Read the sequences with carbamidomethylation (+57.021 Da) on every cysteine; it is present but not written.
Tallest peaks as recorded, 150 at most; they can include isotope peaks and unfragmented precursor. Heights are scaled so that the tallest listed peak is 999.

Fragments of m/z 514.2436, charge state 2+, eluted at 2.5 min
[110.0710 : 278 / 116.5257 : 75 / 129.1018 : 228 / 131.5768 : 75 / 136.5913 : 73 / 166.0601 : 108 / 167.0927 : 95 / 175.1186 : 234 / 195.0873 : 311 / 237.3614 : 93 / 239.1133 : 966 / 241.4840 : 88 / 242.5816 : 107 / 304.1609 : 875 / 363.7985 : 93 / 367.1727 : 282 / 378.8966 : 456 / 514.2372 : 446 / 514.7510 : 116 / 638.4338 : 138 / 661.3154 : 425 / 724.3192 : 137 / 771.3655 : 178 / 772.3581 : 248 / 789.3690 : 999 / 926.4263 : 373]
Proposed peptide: THQIEDER (0.99)
Mods: none; Mass error: -0.4 ppm; Share of listed intensity explained: 67%; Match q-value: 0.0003; Neutral mass: 1026.473 Da; Stretches of unproven order: I4-D6
Peak labels: y1 at 175.12, y2 at 304.16, y5 at 661.32, y6 at 789.37, y7 at 926.43, b2 at 239.11, b3 at 367.17, b6 at 724.32, y6-H2O at 771.37, y6-NH3 at 772.36, Imm-H at 110.07

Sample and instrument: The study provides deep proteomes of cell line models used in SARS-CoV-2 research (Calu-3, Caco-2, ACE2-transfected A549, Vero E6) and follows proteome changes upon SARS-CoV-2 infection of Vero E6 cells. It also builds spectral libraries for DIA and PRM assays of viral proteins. Sample details: material: cells. Enzyme used for proteolysis: trypsin. The measurements were made on Orbitrap Fusion Lumos.